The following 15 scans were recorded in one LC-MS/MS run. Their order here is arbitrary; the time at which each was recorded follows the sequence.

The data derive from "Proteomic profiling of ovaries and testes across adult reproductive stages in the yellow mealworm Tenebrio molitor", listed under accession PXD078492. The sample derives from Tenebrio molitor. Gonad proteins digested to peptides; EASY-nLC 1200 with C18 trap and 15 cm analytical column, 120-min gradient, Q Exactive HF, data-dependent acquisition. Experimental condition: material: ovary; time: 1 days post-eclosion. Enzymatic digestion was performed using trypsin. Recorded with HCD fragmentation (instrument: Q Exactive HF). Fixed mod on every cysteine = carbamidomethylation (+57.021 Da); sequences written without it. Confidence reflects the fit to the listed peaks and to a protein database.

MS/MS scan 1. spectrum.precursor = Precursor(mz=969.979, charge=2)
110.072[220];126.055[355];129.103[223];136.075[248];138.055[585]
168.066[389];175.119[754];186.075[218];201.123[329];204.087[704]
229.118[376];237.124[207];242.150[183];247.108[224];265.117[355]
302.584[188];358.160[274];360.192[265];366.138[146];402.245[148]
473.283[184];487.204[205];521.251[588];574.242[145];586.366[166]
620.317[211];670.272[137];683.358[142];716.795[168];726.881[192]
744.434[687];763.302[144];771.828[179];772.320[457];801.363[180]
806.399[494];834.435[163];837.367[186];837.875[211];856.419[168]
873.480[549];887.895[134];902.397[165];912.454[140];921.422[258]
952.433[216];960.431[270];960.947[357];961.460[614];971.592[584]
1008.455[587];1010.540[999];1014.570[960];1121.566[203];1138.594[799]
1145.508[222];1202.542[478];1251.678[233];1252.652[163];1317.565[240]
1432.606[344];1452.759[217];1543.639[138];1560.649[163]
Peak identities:
110.072 imm. H
175.119 y1
201.123 a2
229.118 b2
358.160 b3
402.245 y3
473.283 y4
487.204 b4
586.366 y5
670.272 b6-H2O
683.358 y12²⁺
726.881 y13²⁺
744.434 y7
801.363 b7
873.480 y8
961.460 precursor-NH3²⁺
1010.540 y9
1121.566 y10-NH3
1138.594 y10
1251.678 y11
1452.759 y13
Sequence: DLEESNIQHEGTLANLR
Confidence: very strong
Runners-up: none close
Probably mixed in: YTIQDDGHSDWVSCVR, 2+, precursor 969.42. Ions: b2 265.117, y4 521.251, y5 620.317, y6 806.399, y7 921.422, y8 1008.455, y9 1145.508, y10 1202.542, y11 1317.565, y13 1560.649
tR = 73.2 min

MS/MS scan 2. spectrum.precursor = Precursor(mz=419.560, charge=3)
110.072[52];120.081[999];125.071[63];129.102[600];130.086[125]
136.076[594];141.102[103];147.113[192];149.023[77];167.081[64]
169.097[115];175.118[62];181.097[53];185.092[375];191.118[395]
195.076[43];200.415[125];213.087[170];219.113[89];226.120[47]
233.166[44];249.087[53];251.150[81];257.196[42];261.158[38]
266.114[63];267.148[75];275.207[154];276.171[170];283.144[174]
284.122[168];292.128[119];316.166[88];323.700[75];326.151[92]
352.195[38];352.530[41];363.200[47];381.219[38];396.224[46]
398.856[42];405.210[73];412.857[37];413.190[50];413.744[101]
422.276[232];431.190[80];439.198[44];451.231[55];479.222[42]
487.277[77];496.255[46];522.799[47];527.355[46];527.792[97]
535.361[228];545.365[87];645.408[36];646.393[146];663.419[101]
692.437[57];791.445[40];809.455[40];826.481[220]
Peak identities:
120.081 imm. F
129.102 y1-H2O
130.086 y1-NH3
136.076 imm. Y
141.102 int PA-CO
147.113 y1
169.097 int PA
185.092 a2
191.118 int AF-CO
195.076 b2-H2O
213.087 b2
219.113 int AF
233.166 int LF-CO
257.196 y2-H2O
261.158 int LF
266.114 b3-H2O
275.207 y2
276.171 int FK
284.122 b3
292.128 int YQ
316.166 int PAF
323.700 y5-NH3²⁺
381.219 y9³⁺
405.210 int YQL
413.744 y6²⁺
422.276 y3
431.190 b4
439.198 int FYQ
487.277 y7²⁺
522.799 y8²⁺
535.361 y4
646.393 y5-NH3
663.419 y5
809.455 y6-NH3
826.481 y6
Sequence: DPAFYQLFKK
Confidence: very strong
Runners-up: none close
tR = 87.5 min

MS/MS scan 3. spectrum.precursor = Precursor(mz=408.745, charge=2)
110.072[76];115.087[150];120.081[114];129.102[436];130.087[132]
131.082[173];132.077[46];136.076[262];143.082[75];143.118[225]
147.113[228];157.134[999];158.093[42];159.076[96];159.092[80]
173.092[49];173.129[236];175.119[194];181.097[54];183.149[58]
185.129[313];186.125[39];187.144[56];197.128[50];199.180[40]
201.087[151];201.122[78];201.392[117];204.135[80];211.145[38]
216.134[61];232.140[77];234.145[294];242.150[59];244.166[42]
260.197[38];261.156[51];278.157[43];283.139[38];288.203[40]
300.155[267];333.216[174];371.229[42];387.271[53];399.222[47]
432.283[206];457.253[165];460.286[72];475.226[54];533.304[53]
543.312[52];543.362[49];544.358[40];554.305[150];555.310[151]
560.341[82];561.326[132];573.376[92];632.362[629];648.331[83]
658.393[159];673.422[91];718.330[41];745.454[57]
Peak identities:
129.102 y1-H2O
130.087 y1-NH3
147.113 y1
157.134 a2
185.129 b2
216.134 y2-H2O
234.145 y2
300.155 int AEV
333.216 y3
399.222 int AEVV
432.283 y4
543.312 y5-H2O
561.326 y5
632.362 y6
745.454 y7
Sequence: ALAEVVSK
Confidence: very strong
Runners-up: none close
tR = 22.2 min

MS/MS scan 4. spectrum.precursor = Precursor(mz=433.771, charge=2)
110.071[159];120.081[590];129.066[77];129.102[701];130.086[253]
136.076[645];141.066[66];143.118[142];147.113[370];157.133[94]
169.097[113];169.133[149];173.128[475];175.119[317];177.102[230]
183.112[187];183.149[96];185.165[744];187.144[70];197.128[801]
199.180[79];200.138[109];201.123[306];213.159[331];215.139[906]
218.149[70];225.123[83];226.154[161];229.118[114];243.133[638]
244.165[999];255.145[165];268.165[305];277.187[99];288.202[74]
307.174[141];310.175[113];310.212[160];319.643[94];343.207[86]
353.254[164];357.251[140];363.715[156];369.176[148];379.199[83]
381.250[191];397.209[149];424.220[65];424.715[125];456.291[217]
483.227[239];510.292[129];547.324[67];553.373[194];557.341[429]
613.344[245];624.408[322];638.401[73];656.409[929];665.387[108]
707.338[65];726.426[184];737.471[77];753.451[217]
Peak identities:
129.102 y1-H2O
130.086 y1-NH3
147.113 y1
215.139 a2
225.123 b2-H2O
226.154 y2-H2O
243.133 b2
244.165 y2
268.165 int APV
277.187 y5²⁺
310.212 int PVI
357.251 y3
381.250 int APVI
397.209 int EAPV
510.292 b5
553.373 y5
624.408 y6
753.451 y7
Sequence: IEAPVIPK
Confidence: very strong
Runners-up: none close
tR = 52.6 min

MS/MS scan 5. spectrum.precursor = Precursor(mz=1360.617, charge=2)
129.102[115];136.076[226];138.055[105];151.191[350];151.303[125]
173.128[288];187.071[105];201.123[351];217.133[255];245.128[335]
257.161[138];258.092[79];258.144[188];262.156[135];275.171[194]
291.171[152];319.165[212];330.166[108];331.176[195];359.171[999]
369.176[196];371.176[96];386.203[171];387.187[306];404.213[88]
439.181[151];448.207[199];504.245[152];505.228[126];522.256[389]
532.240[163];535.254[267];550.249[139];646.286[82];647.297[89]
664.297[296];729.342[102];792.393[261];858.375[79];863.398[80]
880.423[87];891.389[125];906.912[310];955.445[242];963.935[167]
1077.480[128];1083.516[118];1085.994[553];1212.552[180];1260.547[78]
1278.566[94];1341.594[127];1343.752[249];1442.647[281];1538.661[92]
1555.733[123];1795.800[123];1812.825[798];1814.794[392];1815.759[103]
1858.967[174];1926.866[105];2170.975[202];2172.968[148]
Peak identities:
129.102 y1-H2O
136.076 imm. Y
173.128 a2
187.071 int EG
201.123 b2
217.133 int PF-CO
245.128 int PF
257.161 y2-H2O
258.092 int PC
258.144 y2-NH3
275.171 y2
330.166 b3
359.171 int PFN
369.176 b4-H2O
371.176 int PCL
386.203 y3-H2O
387.187 b4
404.213 y3
522.256 a5
532.240 b5-H2O
535.254 y4
550.249 b5
646.286 y5-H2O
647.297 b6
664.297 y5
729.342 int PFNPCL
792.393 y6
858.375 y13²⁺
891.389 b8-NH3
906.912 y14²⁺
955.445 y7
963.935 y15²⁺
1077.480 y17-NH3²⁺
1083.516 y8
1085.994 y17²⁺
1212.552 y9
1260.547 y20²⁺
1341.594 y10
1442.647 y11
1555.733 y12
1795.800 y14-NH3
1812.825 y14
1926.866 y15
2170.975 y17
Sequence: SLEGYPFNPCLTEEQYKEMEQK
Confidence: very strong
Runners-up: none close
tR = 98.2 min

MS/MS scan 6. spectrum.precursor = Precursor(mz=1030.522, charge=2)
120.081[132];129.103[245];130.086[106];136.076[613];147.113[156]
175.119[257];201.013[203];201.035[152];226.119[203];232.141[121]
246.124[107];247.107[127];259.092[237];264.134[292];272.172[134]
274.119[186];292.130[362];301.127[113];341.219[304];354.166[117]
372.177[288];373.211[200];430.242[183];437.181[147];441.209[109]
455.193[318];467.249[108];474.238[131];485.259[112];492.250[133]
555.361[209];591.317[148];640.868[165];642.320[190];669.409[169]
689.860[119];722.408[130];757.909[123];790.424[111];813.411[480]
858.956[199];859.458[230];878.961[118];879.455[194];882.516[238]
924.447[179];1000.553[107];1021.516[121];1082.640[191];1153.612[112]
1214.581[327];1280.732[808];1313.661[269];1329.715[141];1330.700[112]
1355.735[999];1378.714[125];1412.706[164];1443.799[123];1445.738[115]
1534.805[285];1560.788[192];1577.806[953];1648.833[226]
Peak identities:
129.103 y1-H2O
130.086 y1-NH3
136.076 imm. Y
147.113 y1
259.092 b2
354.166 b3-H2O
372.177 b3
373.211 y3
441.209 int PNQT
467.249 b4-H2O
485.259 b4
813.411 y7
924.447 y8-NH3
1021.516 precursor-H2O²⁺
1214.581 y10
1313.661 y11
1412.706 y12
Sequence: EELLYVVCIQPNQTPEK
Confidence: very strong
Runners-up: none close
tR = 102.1 min

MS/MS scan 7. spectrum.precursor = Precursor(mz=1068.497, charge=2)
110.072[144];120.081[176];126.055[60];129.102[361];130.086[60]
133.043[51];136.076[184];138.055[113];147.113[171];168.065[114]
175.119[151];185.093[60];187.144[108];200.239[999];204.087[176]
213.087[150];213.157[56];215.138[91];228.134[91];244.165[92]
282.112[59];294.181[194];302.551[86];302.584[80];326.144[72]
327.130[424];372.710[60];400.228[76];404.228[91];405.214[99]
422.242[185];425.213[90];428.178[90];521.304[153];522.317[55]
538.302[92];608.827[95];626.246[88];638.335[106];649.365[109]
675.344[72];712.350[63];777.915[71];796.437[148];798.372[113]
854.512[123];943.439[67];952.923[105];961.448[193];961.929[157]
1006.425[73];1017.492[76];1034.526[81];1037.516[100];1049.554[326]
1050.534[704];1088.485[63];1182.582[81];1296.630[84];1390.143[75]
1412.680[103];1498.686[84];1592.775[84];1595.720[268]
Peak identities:
120.081 imm. F
129.102 y1-H2O
130.086 y1-NH3
147.113 y1
187.144 a2
215.138 b2
294.181 y2
327.130 int PDN
404.228 y3-H2O
405.214 y3-NH3
422.242 y3
428.178 int TPDN
521.304 y4
626.246 int PDNPSD
649.365 y5
796.437 y6
798.372 y13²⁺
952.923 y16-NH3²⁺
961.448 y16²⁺
1182.582 y9
1296.630 y10
1498.686 y12
1595.720 y13
Sequence: ITPDNPSDNEQEFQVQFK
Confidence: very strong
Runners-up: none close
tR = 88.2 min

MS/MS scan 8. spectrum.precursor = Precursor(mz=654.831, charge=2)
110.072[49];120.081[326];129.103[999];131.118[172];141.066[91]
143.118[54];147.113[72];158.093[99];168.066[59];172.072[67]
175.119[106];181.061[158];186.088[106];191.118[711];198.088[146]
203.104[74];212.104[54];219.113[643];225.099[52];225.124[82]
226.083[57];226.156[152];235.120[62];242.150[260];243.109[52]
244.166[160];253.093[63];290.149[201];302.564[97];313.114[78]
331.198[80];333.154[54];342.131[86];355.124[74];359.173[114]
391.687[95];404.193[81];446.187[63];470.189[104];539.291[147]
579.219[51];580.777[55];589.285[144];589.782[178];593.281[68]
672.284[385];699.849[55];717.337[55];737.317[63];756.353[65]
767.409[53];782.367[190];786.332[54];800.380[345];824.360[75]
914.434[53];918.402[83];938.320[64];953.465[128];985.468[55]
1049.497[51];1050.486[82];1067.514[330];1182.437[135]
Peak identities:
110.072 imm. H
129.103 y1-H2O
147.113 y1
225.124 b2-NH3
226.156 y2-H2O
242.150 b2
244.166 y2
331.198 y3
539.291 y5
589.285 y11-H2O²⁺
589.782 y11-NH3²⁺
767.409 y7
953.465 y9
1049.497 y10-H2O
1050.486 y10-NH3
1067.514 y10
Sequence: IQNGELDHASPK
Confidence: very strong
Runners-up: none close
tR = 16.1 min

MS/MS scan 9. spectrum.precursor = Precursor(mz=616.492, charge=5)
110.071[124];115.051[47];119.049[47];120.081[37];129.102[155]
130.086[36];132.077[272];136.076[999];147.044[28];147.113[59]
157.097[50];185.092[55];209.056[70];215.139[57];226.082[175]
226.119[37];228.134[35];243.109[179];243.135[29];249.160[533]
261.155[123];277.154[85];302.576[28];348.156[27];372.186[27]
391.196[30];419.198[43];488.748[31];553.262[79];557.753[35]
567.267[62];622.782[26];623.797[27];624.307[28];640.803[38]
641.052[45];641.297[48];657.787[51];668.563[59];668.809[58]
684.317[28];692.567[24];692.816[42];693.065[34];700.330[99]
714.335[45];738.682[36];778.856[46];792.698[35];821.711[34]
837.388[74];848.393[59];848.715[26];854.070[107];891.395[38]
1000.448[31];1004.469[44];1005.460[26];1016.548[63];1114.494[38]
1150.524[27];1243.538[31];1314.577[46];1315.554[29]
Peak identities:
110.071 imm. H
120.081 imm. F
129.102 y1-H2O
130.086 y1-NH3
136.076 imm. Y
147.113 y1
157.097 int PS-CO
185.092 int PS
215.139 int IE-CO
226.119 int QP
228.134 int IN
243.109 int NQ
243.135 int IE
249.160 a2
261.155 y2
277.154 b2
348.156 int PSY
372.186 y3-H2O
391.196 b3
419.198 y6²⁺
553.262 y4
557.753 y8²⁺
641.297 y15³⁺
657.787 y10²⁺
700.330 y5
714.335 y11²⁺
778.856 y12²⁺
792.698 y18³⁺
821.711 y19³⁺
837.388 y6
848.393 b7-H2O
854.070 y20³⁺
1000.448 y7
1114.494 y8
1243.538 y9
1314.577 y10
Sequence: YINQPSYYKDHIEIAENYHFYENK
Confidence: very strong
Runners-up: none close
tR = 87.6 min

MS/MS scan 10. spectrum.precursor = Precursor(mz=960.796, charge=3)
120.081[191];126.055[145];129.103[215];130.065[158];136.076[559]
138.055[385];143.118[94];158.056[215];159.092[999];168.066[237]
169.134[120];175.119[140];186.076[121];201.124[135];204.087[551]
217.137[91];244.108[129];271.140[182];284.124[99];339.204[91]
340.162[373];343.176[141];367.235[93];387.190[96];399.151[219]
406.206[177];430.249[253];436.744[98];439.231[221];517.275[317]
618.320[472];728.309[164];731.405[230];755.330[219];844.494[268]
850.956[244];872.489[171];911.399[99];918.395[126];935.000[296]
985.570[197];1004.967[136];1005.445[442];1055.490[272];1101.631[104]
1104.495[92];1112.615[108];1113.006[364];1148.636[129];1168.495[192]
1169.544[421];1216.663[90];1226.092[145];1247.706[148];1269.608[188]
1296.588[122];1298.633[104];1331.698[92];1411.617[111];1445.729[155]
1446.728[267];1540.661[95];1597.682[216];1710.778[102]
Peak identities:
129.103 a2
136.076 imm. Y
159.092 imm. W
175.119 y1
201.124 int SL
244.108 int GW
343.176 b3
387.190 int LDTG
406.206 y4
755.330 y7
911.399 y16-NH3²⁺
918.395 y8
1004.967 y18²⁺
1055.490 y19²⁺
1104.495 y20-NH3²⁺
1113.006 y20²⁺
1168.495 y10
1169.544 y21²⁺
1226.092 y22²⁺
1269.608 y23²⁺
1296.588 y11
1411.617 y12
1540.661 y13
1597.682 y14
1710.778 y15
Sequence: VGWSLLDTGLQLGEDKYSYGYESSGR
Confidence: very strong
Runners-up: none close
tR = 114.5 min

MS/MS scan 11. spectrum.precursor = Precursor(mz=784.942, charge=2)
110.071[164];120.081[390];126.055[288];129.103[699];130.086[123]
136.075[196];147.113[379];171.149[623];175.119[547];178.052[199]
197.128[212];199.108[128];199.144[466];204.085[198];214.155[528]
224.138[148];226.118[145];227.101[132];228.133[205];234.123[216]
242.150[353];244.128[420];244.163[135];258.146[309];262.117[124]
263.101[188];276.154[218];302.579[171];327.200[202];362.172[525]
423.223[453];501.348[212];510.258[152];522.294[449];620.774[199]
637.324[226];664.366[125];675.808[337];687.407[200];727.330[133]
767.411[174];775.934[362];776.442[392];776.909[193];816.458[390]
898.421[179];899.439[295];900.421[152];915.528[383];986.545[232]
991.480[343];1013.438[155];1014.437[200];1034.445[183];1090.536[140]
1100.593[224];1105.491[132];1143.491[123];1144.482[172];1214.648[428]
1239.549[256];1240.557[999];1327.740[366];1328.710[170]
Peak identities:
175.119 y1
214.155 a2
224.138 b2-H2O
242.150 b2
501.348 y4
637.324 b6-NH3
664.366 y12²⁺
687.407 y6
775.934 precursor-H2O²⁺
776.442 precursor-NH3²⁺
816.458 y7
915.528 y8
986.545 y9
1100.593 y10
1214.648 y11
1327.740 y12
Sequence: QIINNAVEADKVVR
Confidence: very strong
Runners-up: none close
tR = 52.6 min

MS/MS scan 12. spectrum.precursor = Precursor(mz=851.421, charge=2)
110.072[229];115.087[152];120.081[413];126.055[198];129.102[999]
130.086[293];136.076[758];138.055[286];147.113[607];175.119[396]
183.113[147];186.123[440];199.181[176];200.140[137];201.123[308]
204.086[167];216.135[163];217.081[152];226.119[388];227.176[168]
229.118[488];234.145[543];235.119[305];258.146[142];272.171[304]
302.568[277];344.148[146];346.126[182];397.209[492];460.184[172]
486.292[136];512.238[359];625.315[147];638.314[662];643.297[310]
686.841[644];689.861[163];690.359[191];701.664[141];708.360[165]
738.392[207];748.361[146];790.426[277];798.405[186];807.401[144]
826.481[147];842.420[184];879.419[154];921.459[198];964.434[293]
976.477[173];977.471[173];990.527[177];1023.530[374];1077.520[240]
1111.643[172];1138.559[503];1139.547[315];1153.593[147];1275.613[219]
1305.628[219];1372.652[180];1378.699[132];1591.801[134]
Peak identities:
110.072 imm. H
129.102 y1-H2O
130.086 y1-NH3
136.076 imm. Y
147.113 y1
199.181 int IL-CO
201.123 a2
216.135 y2-H2O
217.081 int DT
227.176 int IL
229.118 b2
234.145 y2
235.119 int PH
397.209 y3
512.238 y4
625.315 y5
638.314 y11²⁺
686.841 y12²⁺
738.392 y6
842.420 precursor-H2O²⁺
964.434 b9
1023.530 y9
1077.520 b10
1138.559 y10
1275.613 y11
1305.628 b12
1372.652 y12
Sequence: LDTPHDGDILLDYSK
Confidence: very strong
Runners-up: none close
tR = 83.6 min

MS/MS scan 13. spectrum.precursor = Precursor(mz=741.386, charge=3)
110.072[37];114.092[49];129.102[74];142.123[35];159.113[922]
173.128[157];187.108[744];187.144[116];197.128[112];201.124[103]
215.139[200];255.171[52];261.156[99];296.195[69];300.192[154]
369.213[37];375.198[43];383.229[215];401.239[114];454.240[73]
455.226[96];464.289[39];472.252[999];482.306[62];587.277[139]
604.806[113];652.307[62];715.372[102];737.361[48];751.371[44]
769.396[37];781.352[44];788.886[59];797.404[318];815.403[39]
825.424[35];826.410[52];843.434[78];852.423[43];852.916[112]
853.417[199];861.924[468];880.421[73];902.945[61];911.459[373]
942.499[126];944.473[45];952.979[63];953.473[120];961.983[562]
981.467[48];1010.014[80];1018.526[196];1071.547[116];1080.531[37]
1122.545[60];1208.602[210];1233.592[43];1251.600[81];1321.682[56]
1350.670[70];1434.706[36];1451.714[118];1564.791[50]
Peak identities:
110.072 imm. H
129.102 y1-H2O
159.113 a2
173.128 int TV-CO
187.108 b2
187.144 int IT-CO
197.128 int IT-H2O
201.124 int TV
215.139 int IT
261.156 y3
300.192 b3
375.198 y4
383.229 b4-H2O
401.239 b4
455.226 y5-NH3
472.252 y5
587.277 y6
604.806 y11²⁺
715.372 y7
788.886 y15-NH3²⁺
797.404 y15²⁺
825.424 y8-H2O
826.410 y8-NH3
843.434 y8
852.916 y16-H2O²⁺
853.417 y16-NH3²⁺
861.924 y16²⁺
902.945 y17-NH3²⁺
911.459 y17²⁺
942.499 y9
952.979 y18-H2O²⁺
953.473 y18-NH3²⁺
961.983 y18²⁺
1010.014 b19²⁺
1018.526 y19²⁺
1071.547 y10
1208.602 y11
1321.682 y12
Sequence: SVITVEGNTLHEVQKDPNGGK
Confidence: very strong
Runners-up: none close
tR = 52.3 min

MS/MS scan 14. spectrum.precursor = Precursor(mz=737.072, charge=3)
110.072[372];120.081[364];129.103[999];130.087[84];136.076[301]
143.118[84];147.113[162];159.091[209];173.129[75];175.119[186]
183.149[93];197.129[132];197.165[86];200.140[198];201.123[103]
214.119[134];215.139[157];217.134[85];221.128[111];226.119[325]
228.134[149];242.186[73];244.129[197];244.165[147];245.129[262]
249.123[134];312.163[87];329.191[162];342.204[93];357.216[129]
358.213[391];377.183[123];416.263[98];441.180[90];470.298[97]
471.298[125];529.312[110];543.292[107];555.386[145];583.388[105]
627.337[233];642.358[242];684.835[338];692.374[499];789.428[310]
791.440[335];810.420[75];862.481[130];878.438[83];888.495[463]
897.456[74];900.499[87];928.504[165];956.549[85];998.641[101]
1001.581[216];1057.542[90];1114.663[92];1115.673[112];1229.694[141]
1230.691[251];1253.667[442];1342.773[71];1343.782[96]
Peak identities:
110.072 imm. H
120.081 imm. F
136.076 imm. Y
175.119 y1
215.139 a2
312.163 y3-NH3
329.191 y3
357.216 int LDK
358.213 int PFL
471.298 int PFLL
529.312 y5
627.337 y11²⁺
692.374 y6
791.440 y7
862.481 y15²⁺
928.504 y8
956.549 b8
1057.542 y9
1253.667 y11
Sequence: ELDKPFLLPVEHVYSIPGR
Confidence: very strong
Runners-up: none close
tR = 102.0 min

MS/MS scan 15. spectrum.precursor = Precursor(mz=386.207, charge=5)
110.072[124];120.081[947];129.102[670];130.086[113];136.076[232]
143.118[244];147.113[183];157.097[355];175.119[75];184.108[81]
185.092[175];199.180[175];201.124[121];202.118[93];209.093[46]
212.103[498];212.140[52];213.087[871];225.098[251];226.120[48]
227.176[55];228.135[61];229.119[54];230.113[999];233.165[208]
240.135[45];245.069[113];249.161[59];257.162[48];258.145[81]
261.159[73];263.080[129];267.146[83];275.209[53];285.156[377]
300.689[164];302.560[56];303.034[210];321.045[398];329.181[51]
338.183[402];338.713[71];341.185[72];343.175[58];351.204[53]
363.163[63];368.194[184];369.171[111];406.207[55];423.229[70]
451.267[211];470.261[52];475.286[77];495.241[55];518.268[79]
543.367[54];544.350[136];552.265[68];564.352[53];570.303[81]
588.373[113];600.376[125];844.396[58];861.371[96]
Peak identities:
110.072 imm. H
120.081 imm. F
129.102 y1-H2O
130.086 y1-NH3
147.113 y1
225.098 b2
258.145 y2-H2O
338.183 b3
406.207 y10³⁺
423.229 y3
451.267 b4
495.241 y8²⁺
552.265 y9²⁺
564.352 b5
861.371 y7
Sequence: SHLLLFLNKGEDHFEK
Confidence: very strong
Runners-up: none close
tR = 73.4 min